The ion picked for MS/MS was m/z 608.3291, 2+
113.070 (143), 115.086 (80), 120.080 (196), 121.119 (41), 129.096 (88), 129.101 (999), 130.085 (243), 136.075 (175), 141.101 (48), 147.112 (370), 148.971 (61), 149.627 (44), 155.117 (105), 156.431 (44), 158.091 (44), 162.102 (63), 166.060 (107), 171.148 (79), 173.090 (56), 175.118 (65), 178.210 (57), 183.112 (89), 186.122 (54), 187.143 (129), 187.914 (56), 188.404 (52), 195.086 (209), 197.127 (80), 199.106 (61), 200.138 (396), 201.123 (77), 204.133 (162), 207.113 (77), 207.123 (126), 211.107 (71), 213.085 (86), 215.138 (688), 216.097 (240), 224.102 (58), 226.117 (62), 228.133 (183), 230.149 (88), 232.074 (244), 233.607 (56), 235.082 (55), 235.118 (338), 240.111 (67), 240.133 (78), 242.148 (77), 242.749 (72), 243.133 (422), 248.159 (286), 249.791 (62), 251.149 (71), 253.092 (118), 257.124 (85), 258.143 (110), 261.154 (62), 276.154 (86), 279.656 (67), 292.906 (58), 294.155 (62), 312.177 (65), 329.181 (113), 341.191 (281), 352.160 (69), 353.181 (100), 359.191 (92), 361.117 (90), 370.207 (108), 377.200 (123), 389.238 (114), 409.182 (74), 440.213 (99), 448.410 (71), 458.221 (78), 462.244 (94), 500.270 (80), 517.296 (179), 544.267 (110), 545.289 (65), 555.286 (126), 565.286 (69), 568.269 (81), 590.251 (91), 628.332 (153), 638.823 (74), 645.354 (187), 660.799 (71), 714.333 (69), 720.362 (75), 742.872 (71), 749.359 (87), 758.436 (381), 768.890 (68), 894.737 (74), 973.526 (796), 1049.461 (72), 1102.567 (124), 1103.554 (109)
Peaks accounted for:
mz,ion
129.101,y1-H2O
130.085,y1-NH3
147.112,y1
215.138,a2
243.133,b2
258.143,y2-H2O
276.154,y2
329.181,internal SQI
370.207,internal QIQ
389.238,y3
440.213,b4-H2O
458.221,b4
500.270,y4-NH3
517.296,y4
628.332,y5-NH3
645.354,y5
758.436,y6
973.526,y8
1102.567,y9
First choice: IESQIQQLEK
Match probability: 99%
Mods: none | Molecular formula: C52H90N14O19 | Mass error: -5.8 ppm | Share of listed intensity explained: 40% | Bond coverage: 8 of 9 | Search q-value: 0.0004 | Species: Flavobacterium johnsoniae | Observed mass: 1214.644 Da

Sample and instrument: The sample was obtained from Flavobacterium johnsoniae UW101. Experimental condition: strain: UW101; material: soluble fraction; extract: SDS-PAGE gel bands, trypsin digest. The digesting enzyme was trypsin. The spectra were recorded on Orbitrap Fusion Lumos.